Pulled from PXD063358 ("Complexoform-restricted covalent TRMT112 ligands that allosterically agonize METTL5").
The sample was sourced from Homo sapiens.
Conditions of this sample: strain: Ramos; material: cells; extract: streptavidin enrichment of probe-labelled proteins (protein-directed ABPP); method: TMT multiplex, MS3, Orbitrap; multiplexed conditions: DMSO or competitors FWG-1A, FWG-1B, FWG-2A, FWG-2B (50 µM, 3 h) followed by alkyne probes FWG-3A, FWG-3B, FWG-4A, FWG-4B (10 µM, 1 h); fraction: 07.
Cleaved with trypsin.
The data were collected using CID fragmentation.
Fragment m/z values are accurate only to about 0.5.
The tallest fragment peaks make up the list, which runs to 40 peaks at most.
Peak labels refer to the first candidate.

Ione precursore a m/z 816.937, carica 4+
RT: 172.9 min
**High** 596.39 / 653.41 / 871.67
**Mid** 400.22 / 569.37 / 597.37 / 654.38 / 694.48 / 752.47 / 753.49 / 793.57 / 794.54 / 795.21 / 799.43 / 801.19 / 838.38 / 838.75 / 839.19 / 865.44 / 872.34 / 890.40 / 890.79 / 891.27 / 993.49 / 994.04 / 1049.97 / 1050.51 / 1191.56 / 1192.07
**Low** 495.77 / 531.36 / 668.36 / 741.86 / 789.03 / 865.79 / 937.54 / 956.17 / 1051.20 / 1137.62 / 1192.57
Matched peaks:
y4: 400.22
y6: 596.39
y7: 653.41
y8: 752.47
y9: 865.44
b2: 531.36
b3: 694.48
b4: 793.57
b6: 937.54
b8: 1137.62
b15++: 993.49
b16++: 1049.97
y6 isotope: 597.37
y7 isotope: 654.38
y8 isotope: 753.49
Proposed peptide: [+304.2071]-IIYVGSAESEEFDQILDSVLVGPVPAGR
Estimated probability: 90%
PTMs: a TMTpro tag on the N-terminus | Calculated mass: 3263.7250 Da | Backbone bonds with an ion: 12 of 27 | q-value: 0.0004 | From protein: Histone chaperone ASF1B (ASF1B, Q9NVP2) | Protein positions: 42-69 | Neutral mass: 3263.719 Da